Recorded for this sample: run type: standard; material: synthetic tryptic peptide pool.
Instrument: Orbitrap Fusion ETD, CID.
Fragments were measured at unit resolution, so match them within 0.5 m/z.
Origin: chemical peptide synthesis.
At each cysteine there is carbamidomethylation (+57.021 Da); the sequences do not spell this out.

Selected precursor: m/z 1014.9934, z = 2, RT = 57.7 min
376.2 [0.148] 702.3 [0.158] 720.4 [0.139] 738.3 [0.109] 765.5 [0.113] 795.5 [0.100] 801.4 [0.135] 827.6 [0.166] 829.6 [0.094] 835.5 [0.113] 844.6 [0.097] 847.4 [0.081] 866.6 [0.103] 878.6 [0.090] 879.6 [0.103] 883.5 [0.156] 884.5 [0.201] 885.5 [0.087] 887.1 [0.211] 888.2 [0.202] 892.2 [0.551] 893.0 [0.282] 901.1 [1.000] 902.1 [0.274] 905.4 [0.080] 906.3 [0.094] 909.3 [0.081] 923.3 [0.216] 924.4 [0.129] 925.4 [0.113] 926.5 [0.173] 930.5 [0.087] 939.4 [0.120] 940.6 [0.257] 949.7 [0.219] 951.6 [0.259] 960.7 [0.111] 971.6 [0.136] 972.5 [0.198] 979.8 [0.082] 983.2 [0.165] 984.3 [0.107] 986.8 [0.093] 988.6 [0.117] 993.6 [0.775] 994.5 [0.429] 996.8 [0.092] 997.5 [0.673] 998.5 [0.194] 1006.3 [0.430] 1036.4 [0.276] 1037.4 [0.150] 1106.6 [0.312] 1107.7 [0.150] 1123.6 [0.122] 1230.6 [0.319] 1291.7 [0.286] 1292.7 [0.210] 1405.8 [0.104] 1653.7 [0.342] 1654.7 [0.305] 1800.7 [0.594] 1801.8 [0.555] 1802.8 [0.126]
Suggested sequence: SCDDFLGQLPNGHVLFPL (0.90)
Mods: only the fixed ones; Calculated monoisotopic mass: 2027.9775 Da; Error: -2.6 ppm; Bonds covered: 7 of 17; Precursor neutral mass: 2027.972 Da
Ions assigned: 376.2 -> y3, 993.6 -> y9, 1106.6 -> y10, 1291.7 -> y12, 971.6 -> y17²⁺, 738.3 -> b6, 923.3 -> b8, 1036.4 -> b9, 1653.7 -> b15, 827.6 -> b15²⁺, 1800.7 -> b16, 901.1 -> b16²⁺, 949.7 -> b17²⁺, 878.6 -> y8-H2O, 720.4 -> b6-H2O, 905.4 -> b8-H2O, 906.3 -> b8-NH3, 1006.3 -> p-H2O²⁺, 924.4 -> b8 M+1, 994.5 -> y9 M+1, 1037.4 -> b9 M+1, 1107.7 -> y10 M+1, 1292.7 -> y12 M+1, 1654.7 -> b15 M+1, 1801.8 -> b16 M+1